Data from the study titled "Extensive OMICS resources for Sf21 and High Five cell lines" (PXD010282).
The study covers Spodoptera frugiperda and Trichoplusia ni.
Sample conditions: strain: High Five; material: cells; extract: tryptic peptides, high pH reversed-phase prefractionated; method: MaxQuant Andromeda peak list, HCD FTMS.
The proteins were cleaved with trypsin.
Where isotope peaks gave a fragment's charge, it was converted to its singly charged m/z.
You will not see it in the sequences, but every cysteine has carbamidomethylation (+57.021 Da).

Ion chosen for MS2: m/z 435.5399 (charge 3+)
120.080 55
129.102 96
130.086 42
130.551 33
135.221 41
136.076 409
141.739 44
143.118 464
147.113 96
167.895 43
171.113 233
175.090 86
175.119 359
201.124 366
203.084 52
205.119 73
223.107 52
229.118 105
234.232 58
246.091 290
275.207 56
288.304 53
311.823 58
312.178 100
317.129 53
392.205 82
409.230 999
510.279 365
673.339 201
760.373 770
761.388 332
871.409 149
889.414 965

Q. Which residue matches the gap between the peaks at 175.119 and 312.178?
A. The gap amounts to 137.059; the matching residue is histidine (H) at residue mass 137.059.

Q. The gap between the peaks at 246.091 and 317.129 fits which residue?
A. The two peaks differ by 71.038; this matches alanine (A), residue mass 71.037.

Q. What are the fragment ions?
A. y1 (175.119) | y2 (312.178) | y3 (409.230) | y3++ (205.119) | y4 (510.279) | y5 (673.339) | y6 (760.373) | y7 (889.414) | b3 (246.091) | b4 (317.129) | y3-NH3 (392.205) | y7-H2O (871.409) | int AV-CO (143.118) | int AV (171.113) | int MA-CO (175.090) | int VE-CO (201.124) | int MA (203.084) | int VE (229.118) | imm. Y (136.076)

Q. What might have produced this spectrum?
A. GGMAVESYTPHR (prob. 99%)